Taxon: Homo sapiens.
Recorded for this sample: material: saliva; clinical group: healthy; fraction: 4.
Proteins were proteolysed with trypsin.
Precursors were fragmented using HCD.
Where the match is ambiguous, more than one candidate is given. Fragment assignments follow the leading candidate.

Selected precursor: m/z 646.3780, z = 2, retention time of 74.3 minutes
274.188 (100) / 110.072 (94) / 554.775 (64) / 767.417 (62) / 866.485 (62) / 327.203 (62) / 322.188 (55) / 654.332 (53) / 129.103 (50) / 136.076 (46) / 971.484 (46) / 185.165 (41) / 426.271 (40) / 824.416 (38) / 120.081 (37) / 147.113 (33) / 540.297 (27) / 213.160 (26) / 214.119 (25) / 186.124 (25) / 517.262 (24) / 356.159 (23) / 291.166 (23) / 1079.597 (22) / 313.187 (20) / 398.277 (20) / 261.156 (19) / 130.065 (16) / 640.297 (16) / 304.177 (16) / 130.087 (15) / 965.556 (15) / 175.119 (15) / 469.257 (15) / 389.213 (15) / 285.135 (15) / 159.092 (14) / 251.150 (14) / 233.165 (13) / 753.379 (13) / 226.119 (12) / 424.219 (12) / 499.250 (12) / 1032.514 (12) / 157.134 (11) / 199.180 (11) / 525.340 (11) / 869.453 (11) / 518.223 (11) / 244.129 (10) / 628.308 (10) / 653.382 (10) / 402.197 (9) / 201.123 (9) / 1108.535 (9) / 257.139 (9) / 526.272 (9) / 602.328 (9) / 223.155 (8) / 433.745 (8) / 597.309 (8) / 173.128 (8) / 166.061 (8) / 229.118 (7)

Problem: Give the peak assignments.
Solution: 175.119 [y1]; 274.188 [y2]; 389.213 [y3]; 526.272 [y4]; 597.309 [y5]; 654.332 [y6]; 767.417 [y7]; 866.485 [y8]; 433.745 [y8^2]; 965.556 [y9]; 1079.597 [y10]; 540.297 [y10^2]; 213.160 [b2]; 327.203 [b3]; 426.271 [b4]; 525.340 [b5]; 185.165 [a2]; 398.277 [a4]; 186.124 [int VN-CO]; 214.119 [int VN]; 313.187 [int VNV]; 110.072 [immonium H]

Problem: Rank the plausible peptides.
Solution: LVNVVLGAHN[+0.9840]VR
How sure: near certain
Could also be: none close

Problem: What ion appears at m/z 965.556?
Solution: The peak at m/z 965.556 is assigned to y9, which represents the last 9 residues (VVLGAHNVR), charge 1+.

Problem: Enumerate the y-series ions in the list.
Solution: y1, y2, y3, y4, y5, y6, y7, y8, y9 and y10.